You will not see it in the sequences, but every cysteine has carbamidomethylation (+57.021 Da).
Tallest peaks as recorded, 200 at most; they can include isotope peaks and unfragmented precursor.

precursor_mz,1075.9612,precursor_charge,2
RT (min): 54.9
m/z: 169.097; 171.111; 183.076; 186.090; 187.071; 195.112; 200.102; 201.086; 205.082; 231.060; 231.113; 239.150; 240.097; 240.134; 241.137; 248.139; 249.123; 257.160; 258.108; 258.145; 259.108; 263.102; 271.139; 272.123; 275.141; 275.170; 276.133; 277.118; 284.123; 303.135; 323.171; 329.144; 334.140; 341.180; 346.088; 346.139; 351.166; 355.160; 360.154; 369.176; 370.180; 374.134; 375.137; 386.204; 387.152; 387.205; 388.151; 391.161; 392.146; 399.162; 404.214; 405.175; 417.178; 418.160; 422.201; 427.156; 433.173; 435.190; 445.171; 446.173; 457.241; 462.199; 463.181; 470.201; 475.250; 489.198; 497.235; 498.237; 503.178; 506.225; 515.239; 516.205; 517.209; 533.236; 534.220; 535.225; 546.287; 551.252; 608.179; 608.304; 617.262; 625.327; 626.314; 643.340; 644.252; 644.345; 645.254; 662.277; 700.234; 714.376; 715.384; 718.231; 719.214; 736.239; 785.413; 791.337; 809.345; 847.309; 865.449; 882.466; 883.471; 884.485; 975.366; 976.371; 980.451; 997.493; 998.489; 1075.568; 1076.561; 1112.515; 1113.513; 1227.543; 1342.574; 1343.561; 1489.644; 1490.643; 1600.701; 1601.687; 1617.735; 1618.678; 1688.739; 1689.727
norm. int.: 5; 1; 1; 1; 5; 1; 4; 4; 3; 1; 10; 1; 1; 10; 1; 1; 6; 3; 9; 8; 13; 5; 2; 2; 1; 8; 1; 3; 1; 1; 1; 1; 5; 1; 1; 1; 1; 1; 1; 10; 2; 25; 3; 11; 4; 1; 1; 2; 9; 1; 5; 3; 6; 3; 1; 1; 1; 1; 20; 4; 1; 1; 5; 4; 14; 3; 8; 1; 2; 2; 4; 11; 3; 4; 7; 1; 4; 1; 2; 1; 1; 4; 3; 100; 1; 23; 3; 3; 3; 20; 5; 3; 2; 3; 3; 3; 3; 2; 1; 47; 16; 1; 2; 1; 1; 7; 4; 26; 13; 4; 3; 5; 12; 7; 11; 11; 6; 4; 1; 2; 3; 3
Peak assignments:
y2 +QK	275.170
y3 +E	404.214
y4 +A	475.250
y5 +A	546.287
y6 +P	643.340
y7 +A	714.376
y8 +A	785.413
y9 +P	882.466
y10 +D	997.493
y11 +D	1112.515
y12 +D	1227.543
y13 +D	1342.574
y14 +F	1489.644
y16 +AQ	1688.739
b2 +EF	277.118
b3 +D	392.146
b4 +A	463.181
b5 +A	534.220
b6 +Q	662.277
b7 +F	809.345
y2-H2O	257.160
y2-NH3	258.145
y3-H2O	386.204
y4-H2O	457.241
y6-H2O	625.327
y6-NH3	626.314
b2-H2O	259.108
b3-H2O	374.134
b4-H2O	445.171
b5-H2O	516.205
b6-NH3	645.254
b7-H2O	791.337
a2	249.123
a4	435.190
a5	506.225
int. PA	169.097
int. AE-H2O	183.076
int. DA	187.071
int. AQ	200.102
int. AE	201.086
int. DD	231.060
int. EQ-H2O	240.097
int. PAA	240.134
int. QF-CO	248.139
int. EQ	258.108
int. FD	263.102
int. AAQ	271.139
int. AAE	272.123
int. QF	276.133
int. DPA	284.123
int. AEQ	329.144
int. FDA	334.140
int. DDD	346.088
int. DPAA	355.160
int. PAAE	369.176
int. QFD	391.161
int. FDAA	405.175
int. AQFD	462.199
int. PAAEQ	497.235
int. PAA M+1	241.137
int. PAAE M+1	370.180
b3-H2O M+1	375.137
y3-H2O M+1	387.205
b4-H2O M+1	446.173
int. PAAEQ M+1	498.237
b5-H2O M+1	517.209
b5 M+1	535.225
y6 M+1	644.345
y7 M+1	715.384
y9 M+1	883.471
y10 M+1	998.489
y11 M+1	1113.513
y14 M+1	1490.643
Candidates, best first:
1) EFDAAQFDDDDPAAPAAEQK [0.99]
Modifications: none; Molecular formula: C92H131N23O37; Precursor mass error: +0.1 ppm; Matched intensity: 79%; Cleavages seen: 17 of 19; From protein: 15-cis-phytoene desaturase, chloroplastic/chromoplastic (PANT1444_LOCUS20777, A0A7S0NFU5); Observed mass: 2149.908 Da; Stretches of unproven order: E1-F2, Q19-K20

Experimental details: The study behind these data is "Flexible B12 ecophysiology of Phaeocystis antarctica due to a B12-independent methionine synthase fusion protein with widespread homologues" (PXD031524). The analysed material came from Phaeocystis antarctica. Proteolysis was carried out with trypsin. The mass spectrometer used for acquisition was Q Exactive.